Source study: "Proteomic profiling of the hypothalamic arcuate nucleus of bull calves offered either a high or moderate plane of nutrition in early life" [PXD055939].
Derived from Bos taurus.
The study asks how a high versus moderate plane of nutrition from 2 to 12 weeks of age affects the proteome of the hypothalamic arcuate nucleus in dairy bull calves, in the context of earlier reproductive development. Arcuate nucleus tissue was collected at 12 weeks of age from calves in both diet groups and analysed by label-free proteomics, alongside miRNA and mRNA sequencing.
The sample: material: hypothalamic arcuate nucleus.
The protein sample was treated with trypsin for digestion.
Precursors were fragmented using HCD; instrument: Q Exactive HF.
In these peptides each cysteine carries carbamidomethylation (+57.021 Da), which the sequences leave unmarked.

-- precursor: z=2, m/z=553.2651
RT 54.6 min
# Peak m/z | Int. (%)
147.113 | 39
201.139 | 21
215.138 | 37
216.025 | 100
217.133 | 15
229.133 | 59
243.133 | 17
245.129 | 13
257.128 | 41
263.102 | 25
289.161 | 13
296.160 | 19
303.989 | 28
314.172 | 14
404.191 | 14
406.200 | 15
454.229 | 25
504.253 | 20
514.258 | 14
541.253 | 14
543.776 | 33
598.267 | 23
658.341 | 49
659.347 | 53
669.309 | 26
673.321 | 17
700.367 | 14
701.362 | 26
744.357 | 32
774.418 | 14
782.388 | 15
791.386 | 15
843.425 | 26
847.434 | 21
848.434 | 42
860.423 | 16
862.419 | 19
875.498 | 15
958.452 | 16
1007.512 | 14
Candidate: FDVAAEYYK - secure, 99%
Modified residues: none; Formula: C53H72N10O16; Theoretical neutral mass: 1104.5128 Da; Bonds covered: 5 of 8; Protein match: G-protein-signaling modulator 1 (GPSM1, A0A3Q1MKT3); Order not fixed by the main ion series: A5-Y8
Assigned peaks: 147.11 = y1, 263.10 = b2, 673.32 = y5, 744.36 = y6, 843.43 = y7, 958.45 = y8